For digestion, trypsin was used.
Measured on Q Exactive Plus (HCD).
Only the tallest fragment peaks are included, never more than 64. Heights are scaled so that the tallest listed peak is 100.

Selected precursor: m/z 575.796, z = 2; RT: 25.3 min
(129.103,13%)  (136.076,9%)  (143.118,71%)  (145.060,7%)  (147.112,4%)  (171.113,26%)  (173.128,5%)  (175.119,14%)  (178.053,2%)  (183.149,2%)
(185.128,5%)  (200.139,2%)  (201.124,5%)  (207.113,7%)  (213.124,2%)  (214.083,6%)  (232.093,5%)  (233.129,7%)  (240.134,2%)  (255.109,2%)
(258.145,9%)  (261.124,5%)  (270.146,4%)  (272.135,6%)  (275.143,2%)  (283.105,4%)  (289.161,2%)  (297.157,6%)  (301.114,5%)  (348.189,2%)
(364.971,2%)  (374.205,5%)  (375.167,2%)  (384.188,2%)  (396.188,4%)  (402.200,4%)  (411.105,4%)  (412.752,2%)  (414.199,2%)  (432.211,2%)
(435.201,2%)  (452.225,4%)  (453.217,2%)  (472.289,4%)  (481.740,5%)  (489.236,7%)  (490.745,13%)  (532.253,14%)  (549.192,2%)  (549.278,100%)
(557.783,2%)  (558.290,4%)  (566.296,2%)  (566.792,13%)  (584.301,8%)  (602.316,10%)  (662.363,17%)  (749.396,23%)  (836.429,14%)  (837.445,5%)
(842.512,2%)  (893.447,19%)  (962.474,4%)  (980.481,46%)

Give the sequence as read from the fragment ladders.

Converting the precursor at m/z 575.796 (2+) to neutral mass gives 1149.577 Da.

The y series is read from the C-terminus and starts from water plus a proton (19.018):
y1 175.119: +156.101 = R
y2 289.161: +114.042 = N
y3 452.225: +163.064 = Y
y4 549.278: +97.053 = P
y5 662.363: +113.085 = L/I
y6 749.396: +87.033 = S
y7 836.429: +87.033 = S
y8 893.447: +57.018 = G
y9 980.481: +87.034 = S
Step from the final y ion to the whole peptide (MH+): 170.10 = perhaps A + V, or G + L/I (order unknown)

Here is the b series, read from the N-terminus and starting from a proton (1.007):
b2 171.113: +170.106 = perhaps A + V, or G + L/I (order unknown)
b3 258.145: +87.032 = S
b5 402.200: +144.055 = perhaps G + S (order unknown)
b6 489.236: +87.036 = S
b7 602.316: +113.080 = L/I

Result: <gap 170.106>SGSSLPYNR, incomplete where a mass is shown. Leu and Ile weigh the same, so both are written L.

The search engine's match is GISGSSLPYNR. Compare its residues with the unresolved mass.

Gap 170.106 -> GI (170.106)
Peptide mass: 1149.578 Da (calculated).

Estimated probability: 0.99
Peak identities:
175.119,y1
289.161,y2
452.225,y3
549.278,y4
662.363,y5
749.396,y6
836.429,y7
893.447,y8
980.481,y9
490.745,y9++
171.113,b2
258.145,b3
402.200,b5
489.236,b6
602.316,b7
272.135,y2-NH3
435.201,y3-NH3
532.253,y4-NH3
962.474,y9-H2O
481.740,y9-H2O++
240.134,b3-H2O
297.157,b4-H2O
384.188,b5-H2O
584.301,b7-H2O
143.118,a2
374.205,a5
566.792,prec-H2O++
145.060,int. SG
173.128,int. IS-CO
201.124,int. IS
214.083,int. SGS-H2O
232.093,int. SGS
233.129,int. PY-CO
261.124,int. PY
375.167,int. PYN
136.076,immonium Y